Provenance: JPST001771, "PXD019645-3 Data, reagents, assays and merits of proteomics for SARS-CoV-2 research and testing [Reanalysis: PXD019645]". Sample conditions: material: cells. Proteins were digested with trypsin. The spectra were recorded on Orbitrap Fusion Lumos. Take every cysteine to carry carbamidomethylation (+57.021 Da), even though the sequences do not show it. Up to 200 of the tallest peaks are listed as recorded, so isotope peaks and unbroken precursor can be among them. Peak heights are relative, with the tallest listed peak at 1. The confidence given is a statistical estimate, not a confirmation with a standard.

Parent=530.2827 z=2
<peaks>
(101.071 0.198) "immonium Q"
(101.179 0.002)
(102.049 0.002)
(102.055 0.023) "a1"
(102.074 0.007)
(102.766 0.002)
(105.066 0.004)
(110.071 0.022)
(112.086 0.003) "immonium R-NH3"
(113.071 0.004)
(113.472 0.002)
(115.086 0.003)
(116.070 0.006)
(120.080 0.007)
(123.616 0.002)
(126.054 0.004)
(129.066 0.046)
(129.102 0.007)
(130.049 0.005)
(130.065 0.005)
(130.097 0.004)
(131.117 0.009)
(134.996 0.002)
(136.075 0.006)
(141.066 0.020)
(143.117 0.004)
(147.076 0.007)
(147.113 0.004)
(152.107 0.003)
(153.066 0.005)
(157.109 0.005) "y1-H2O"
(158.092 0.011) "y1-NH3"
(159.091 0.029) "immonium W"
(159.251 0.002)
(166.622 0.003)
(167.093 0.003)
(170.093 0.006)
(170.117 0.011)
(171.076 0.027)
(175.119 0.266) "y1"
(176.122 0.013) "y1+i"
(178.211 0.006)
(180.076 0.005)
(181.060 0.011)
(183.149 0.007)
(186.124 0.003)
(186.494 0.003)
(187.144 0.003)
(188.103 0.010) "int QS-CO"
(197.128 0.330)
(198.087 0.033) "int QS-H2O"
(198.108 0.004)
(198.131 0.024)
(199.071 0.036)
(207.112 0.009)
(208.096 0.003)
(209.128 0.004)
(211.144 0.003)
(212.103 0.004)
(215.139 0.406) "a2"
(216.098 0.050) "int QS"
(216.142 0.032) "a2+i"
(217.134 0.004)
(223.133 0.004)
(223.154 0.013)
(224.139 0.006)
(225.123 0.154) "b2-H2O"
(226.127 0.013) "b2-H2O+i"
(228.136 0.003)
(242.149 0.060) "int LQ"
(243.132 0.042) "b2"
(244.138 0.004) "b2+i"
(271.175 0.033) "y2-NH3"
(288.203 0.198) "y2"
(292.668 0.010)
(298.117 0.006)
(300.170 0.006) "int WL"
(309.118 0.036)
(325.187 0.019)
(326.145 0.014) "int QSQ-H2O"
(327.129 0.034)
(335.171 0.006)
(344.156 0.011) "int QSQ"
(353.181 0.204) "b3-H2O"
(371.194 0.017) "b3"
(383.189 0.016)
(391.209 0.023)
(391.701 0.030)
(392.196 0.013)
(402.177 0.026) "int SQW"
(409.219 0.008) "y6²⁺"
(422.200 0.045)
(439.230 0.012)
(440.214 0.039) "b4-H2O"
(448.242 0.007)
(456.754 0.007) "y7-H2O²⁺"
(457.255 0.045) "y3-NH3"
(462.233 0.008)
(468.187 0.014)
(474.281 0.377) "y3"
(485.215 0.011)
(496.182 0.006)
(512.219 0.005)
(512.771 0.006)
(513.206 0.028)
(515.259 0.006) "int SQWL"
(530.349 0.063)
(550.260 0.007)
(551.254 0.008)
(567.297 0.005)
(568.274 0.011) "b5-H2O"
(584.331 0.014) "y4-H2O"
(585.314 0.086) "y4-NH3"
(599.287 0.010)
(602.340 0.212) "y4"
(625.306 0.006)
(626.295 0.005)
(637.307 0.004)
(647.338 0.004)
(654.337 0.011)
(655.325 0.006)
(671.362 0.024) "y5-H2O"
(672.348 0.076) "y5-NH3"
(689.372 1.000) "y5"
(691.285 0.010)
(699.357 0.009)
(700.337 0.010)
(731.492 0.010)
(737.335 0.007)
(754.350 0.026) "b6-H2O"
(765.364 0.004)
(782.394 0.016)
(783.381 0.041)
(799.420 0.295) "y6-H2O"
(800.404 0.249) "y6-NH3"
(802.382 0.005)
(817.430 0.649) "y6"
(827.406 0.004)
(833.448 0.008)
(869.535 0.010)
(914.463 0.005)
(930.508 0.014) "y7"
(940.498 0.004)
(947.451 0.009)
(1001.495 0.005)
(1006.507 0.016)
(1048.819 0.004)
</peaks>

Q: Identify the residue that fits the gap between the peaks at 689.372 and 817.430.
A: Gap: 128.058 | Match: glutamine (Q) | Residue mass: 128.059

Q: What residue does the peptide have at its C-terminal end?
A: R (arginine).

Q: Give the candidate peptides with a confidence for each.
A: ELQSQWLR
Est. probability: 0.99

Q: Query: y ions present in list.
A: y1, y2, y3, y4, y5, y6 and y7.

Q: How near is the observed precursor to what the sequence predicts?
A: Calculation gives m/z 530.2827, hence an error of 0.0 ppm.